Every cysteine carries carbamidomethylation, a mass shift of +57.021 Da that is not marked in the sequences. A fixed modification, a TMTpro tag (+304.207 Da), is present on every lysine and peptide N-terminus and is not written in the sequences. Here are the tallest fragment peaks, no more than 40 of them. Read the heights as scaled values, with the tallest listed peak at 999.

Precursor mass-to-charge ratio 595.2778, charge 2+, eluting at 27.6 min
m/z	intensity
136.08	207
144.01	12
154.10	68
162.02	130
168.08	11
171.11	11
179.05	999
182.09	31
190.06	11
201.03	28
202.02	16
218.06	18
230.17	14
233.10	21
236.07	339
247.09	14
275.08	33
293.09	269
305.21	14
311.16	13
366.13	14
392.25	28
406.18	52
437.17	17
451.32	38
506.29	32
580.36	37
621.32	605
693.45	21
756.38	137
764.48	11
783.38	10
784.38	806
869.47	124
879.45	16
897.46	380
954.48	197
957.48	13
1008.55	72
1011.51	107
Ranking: {"SNDYIGGC": 0.99}
Mods: only the fixed ones
Calculated mass: 1188.5406 Da
Cleavages seen: 7 of 7
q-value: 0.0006
Organism: Mus musculus
Cleavage: one end was not made by the enzyme
Peak assignments:
| m/z | ion |
|---|---|
| 136.08 | immonium Y |
| 171.11 | IG internal |
| 179.05 | y1 |
| 218.06 | y2-H2O |
| 236.07 | y2 |
| 275.08 | y3-H2O |
| 293.09 | y3 |
| 305.21 | cleaved tag |
| 392.25 | b1 |
| 406.18 | y4 |
| 506.29 | b2 |
| 621.32 | b3 |
| 756.38 | a4 |
| 784.38 | b4 |
| 869.47 | a5 |
| 879.45 | b5-H2O |
| 897.46 | b5 |
| 954.48 | b6 |
| 1011.51 | b7 |

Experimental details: Taxonomy: Mus musculus. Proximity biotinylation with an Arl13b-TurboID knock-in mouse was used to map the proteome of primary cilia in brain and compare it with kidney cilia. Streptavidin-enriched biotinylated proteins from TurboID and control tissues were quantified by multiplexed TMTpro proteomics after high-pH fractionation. The sample: extract: streptavidin-enriched biotinylated proteins; fraction: fraction 1. Peptides were generated by digestion with trypsin. Fragmentation was carried out by HCD.